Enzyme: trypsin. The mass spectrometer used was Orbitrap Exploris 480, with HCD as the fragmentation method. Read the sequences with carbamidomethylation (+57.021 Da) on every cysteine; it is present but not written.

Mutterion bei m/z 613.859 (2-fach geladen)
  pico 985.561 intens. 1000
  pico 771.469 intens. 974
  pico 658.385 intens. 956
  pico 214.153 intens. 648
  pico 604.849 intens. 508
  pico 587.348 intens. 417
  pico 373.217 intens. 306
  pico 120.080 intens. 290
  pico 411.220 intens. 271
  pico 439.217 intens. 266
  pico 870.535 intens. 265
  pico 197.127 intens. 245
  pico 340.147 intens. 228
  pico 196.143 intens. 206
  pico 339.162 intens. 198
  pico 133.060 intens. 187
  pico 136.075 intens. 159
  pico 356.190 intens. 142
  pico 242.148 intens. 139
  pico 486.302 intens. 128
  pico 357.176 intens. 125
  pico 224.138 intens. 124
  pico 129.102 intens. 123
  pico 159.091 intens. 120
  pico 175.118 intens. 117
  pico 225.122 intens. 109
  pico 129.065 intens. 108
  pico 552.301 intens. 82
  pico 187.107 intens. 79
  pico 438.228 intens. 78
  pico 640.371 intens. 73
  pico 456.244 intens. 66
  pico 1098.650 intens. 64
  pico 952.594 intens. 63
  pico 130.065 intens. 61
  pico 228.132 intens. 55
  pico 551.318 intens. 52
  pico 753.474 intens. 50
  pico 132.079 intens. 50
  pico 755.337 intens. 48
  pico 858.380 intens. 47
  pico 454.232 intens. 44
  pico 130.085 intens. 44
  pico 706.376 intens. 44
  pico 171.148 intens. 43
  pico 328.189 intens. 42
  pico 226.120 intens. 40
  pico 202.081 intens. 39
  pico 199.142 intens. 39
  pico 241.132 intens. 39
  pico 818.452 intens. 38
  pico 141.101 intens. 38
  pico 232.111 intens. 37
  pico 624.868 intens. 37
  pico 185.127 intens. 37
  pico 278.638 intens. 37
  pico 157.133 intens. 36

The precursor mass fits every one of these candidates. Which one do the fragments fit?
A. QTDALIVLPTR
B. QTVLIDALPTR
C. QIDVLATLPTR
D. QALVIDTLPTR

(C)

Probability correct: 0.99
Labelled peaks: 985.56 -> y9, 771.47 -> y7, 658.39 -> y6, 214.15 -> a2, 604.85 -> prec-H2O 2+, 587.35 -> y5, 373.22 -> y3, 439.22 -> b4-NH3, 870.54 -> y8, 340.15 -> b3-NH3, 339.16 -> b3-H2O, 356.19 -> y3-NH3, 242.15 -> b2, 486.30 -> y4, 357.18 -> b3, 224.14 -> b2-H2O, 175.12 -> y1, 225.12 -> b2-NH3, 552.30 -> b5-NH3, 438.23 -> b4-H2O, 456.24 -> b4, 1098.65 -> y10, 551.32 -> b5-H2O, 185.13 -> int(LA), 157.13 -> int(LA-CO)